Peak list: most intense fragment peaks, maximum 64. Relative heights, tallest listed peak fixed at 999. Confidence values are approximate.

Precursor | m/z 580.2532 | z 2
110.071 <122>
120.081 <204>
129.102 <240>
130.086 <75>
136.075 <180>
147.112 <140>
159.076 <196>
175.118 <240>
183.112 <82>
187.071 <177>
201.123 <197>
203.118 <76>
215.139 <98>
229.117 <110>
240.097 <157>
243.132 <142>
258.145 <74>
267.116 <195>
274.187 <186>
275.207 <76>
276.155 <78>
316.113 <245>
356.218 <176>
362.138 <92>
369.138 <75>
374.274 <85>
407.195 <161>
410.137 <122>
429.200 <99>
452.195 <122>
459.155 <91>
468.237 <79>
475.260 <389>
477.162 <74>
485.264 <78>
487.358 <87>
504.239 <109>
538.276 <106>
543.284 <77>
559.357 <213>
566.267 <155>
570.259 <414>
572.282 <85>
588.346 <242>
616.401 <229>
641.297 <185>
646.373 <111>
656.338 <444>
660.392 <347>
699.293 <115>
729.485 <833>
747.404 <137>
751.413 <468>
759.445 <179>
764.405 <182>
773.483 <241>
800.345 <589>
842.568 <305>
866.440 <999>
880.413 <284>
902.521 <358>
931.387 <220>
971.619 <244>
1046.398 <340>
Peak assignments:
ion	m/z
y1	147.11
y2	276.16
y3	407.20
y4	570.26
y5	699.29
y6	800.35
y7	931.39
b2	229.12
y1-H2O	129.10
y1-NH3	130.09
y2-H2O	258.15
a2	201.12
internal MTE	362.14
internal DMTE	477.16
Y immonium	136.08
Candidate sequences:
1) LDMTEYMEK, probability 99%
Formula: C49H78N10O18S2
Calculated monoisotopic mass: 1158.4937 Da
Precursor mass error: -1.6 ppm
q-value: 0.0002
Measured neutral mass: 1158.492 Da
Residues the ladder does not order: L1-D2

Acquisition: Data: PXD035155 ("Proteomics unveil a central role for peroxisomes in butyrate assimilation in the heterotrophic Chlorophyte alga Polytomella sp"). Material from Polytomella sp. SAG 198.80 was analysed. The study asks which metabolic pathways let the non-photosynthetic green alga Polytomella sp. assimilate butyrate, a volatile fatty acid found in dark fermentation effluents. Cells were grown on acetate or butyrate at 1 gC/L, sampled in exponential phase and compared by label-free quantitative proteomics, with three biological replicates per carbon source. Recorded for this sample: strain: SAG 198.80; material: cells; medium: HBP medium with butyrate (1 gC/L); time: exponential growth phase. Digestion of the proteins employed trypsin. The spectra were recorded on Q Exactive HF.